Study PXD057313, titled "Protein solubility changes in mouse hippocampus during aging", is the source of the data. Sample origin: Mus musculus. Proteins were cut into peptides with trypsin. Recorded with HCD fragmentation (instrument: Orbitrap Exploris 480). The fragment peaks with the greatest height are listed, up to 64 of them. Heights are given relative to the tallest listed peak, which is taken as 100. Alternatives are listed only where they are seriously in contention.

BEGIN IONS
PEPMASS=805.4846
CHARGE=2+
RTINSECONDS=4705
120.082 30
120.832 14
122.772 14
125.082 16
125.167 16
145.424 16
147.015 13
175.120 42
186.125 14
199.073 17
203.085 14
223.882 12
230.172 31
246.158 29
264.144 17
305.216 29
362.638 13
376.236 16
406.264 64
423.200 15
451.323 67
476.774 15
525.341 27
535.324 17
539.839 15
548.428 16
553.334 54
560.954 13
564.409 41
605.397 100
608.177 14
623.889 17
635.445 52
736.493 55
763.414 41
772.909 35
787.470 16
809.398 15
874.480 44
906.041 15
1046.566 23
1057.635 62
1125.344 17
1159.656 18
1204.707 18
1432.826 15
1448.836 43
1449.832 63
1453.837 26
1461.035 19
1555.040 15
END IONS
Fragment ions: {"y1": 451.32, "y2": 564.41, "y3": 635.45, "y4": 736.49, "y7": 1057.64, "y8": 1204.71, "b1": 406.26, "b2": 553.33, "b5": 874.48, "b7": 1046.57, "b8": 1159.66, "b2-18": 535.32, "a2": 525.34, "int(PSHT)": 423.20, "Imm-F": 120.08, "whole tag": 305.22}
Proposed sequence: (tmtpro)-TFPSHTALK(tmtpro), probability 0.98
Chemical formula: C62[13C]14H122N14[15N]4O19
Theoretical neutral mass: 1608.9485 Da
Intensity explained: 43%
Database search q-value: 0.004
Protein match: Zinc finger and BTB domain containing 16 (Zbtb16, Q3UQ17)
Organism: Mus musculus
Stretches of unproven order: P3-H5